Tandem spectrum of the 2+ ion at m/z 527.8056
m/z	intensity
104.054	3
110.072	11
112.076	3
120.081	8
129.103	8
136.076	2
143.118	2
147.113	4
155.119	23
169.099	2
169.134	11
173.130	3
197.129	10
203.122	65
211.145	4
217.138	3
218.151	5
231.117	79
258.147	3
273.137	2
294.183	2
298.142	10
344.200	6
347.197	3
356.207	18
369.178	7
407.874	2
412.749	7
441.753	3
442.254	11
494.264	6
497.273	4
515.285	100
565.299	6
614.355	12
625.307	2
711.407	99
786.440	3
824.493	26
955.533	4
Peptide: VMLPVPAEAK
Match probability: 99%
Also possible: none found
Modifications: none | Chemical formula: C48H83N11O13S | Precursor mass error: +7.0 ppm | Intensity explained: 86% | Bonds covered: 8 of 9
Fragment matches:
| m/z | ion |
|---|---|
| 104.054 | Imm-M |
| 129.103 | y1-H2O |
| 147.113 | y1 |
| 169.099 | int. PA |
| 169.134 | int. PV-CO |
| 197.129 | int. PV |
| 203.122 | a2 |
| 211.145 | int. LP |
| 218.151 | y2 |
| 231.117 | b2 |
| 258.147 | y5++ |
| 294.183 | int. PVP |
| 298.142 | int. PAE |
| 344.200 | b3 |
| 347.197 | y3 |
| 356.207 | y7++ |
| 369.178 | int. PAEA |
| 412.749 | y8++ |
| 494.264 | int. PVPAE |
| 497.273 | y5-H2O |
| 515.285 | y5 |
| 565.299 | int. PVPAEA |
| 614.355 | y6 |
| 711.407 | y7 |
| 824.493 | y8 |
| 955.533 | y9 |

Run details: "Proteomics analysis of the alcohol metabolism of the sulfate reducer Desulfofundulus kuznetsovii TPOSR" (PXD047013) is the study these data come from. This one is from Desulfofundulus sp. TPOSR. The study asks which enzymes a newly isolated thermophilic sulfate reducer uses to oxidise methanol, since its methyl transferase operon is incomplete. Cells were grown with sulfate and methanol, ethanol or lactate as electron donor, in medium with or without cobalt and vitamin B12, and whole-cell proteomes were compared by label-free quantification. Sample conditions: strain: TPOSR (DSM 110707); genome: GCF_011393055.1; material: cells; treatment: methanol (20 mM) as electron donor; time: mid-exponential phase. The protein sample was treated with trypsin for digestion. Setup: Orbitrap Exploris 480, HCD.